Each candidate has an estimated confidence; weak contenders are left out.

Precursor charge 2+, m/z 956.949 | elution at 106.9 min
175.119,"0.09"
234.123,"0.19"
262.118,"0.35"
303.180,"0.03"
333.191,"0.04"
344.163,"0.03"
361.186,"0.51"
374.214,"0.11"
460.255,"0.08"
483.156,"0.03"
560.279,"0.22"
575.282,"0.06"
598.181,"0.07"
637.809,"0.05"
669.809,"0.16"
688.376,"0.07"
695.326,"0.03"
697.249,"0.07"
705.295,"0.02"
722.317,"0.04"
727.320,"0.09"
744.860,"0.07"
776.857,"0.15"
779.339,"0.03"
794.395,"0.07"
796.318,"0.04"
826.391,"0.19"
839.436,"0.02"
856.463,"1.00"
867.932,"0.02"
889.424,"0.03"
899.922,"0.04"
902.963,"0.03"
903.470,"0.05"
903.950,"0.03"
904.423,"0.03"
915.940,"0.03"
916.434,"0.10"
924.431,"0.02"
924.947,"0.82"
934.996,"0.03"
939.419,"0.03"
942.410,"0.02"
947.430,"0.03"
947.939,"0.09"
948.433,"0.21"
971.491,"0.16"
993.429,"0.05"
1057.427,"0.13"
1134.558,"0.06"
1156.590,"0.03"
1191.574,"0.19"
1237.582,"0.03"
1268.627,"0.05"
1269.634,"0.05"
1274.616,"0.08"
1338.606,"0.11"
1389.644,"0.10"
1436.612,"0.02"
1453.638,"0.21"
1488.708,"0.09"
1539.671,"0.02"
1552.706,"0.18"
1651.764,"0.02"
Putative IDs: none found
Precursor neutral mass: 1911.883 Da

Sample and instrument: Peptides were produced with trypsin as the protease. Instrument used: Q Exactive. Fragmentation used: HCD.